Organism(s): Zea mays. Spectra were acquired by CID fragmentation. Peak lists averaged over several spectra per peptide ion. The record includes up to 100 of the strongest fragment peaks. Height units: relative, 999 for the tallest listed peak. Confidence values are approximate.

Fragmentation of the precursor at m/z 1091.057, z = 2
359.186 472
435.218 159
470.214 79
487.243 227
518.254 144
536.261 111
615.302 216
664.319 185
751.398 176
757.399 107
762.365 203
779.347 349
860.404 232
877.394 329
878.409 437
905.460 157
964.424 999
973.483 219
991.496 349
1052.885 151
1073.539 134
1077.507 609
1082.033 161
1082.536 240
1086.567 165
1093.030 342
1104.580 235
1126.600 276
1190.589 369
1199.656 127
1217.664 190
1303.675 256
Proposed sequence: FTVSTQDVLLLSDFQQPDK
Reliability: almost certain
Lower-ranked matches: n/a
Modified residues: none
Matched intensity: 84%
Peak annotations:
mz,ion
964.42,y8
1077.51,y9
359.19,y3
878.41,b8
1190.59,y10
779.35,b7
991.50,b9
877.39,y7
1303.68,y11
1082.54,p-17^2
1104.58,b10
860.40,b8-18
487.24,y4
973.48,b9-18
615.30,y5
762.37,y6
1217.66,b11
664.32,b6
1086.57,b10-18
1082.03,p-18^2
435.22,b4
518.25,b5-18
1199.66,b11-18
536.26,b5
470.21,y4-17